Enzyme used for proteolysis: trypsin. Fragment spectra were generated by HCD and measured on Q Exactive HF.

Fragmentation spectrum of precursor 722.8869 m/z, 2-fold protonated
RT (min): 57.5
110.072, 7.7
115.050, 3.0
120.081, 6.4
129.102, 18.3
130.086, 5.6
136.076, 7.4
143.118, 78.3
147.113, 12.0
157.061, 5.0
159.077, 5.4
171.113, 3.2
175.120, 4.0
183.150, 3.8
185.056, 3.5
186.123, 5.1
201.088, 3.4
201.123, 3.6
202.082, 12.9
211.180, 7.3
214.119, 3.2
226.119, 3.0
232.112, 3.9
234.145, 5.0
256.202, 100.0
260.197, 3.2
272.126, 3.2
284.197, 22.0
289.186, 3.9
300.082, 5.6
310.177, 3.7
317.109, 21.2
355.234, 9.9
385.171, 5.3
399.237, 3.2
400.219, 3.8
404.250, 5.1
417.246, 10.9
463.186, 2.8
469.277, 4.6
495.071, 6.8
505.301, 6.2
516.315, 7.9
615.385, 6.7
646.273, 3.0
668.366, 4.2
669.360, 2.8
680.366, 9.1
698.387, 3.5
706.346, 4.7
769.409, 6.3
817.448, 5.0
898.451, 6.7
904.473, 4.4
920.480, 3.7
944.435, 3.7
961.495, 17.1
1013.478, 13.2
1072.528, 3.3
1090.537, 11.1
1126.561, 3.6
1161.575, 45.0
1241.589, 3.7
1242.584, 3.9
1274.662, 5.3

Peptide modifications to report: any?
Yes. The peptide carries the following: carbamidomethylation on the N-terminus.

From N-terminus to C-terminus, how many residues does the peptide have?
14 amino acid residues.

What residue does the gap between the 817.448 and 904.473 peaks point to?
A gap of 87.025 fits serine (S), residue mass 87.032.

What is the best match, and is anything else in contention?
1. [Carbamidomethyl]-LIAEGSSDVVQAAK, fairly confident

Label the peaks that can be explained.
y1-H2O 129.102
y1-NH3 130.086
a1 143.118
y1 147.113
b1 171.113
int AE 201.088
y2-NH3 201.123
a2 256.202
b2 284.197
y3 289.186
b3 355.234
y4-H2O 399.237
y4-NH3 400.219
y4 417.246
y5 516.315
y6 615.385
y8 817.448
y9 904.473
y10 961.495
y11-H2O 1072.528
y11 1090.537
y12 1161.575
y13 1274.662

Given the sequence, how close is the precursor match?
With a calculated m/z of 722.8857, the error comes to +1.6 ppm.

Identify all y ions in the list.
y1, y3, y4, y5, y6, y8, y9, y10, y11, y12 and y13.

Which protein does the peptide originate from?
Uncharacterized protein (GEV33_009309, A0A8J6HF14), residues 179 to 192.

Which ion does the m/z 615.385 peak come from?
The peak at m/z 615.385 is the ion y6, which here means the last 6 residues (VVQAAK), charge 1+.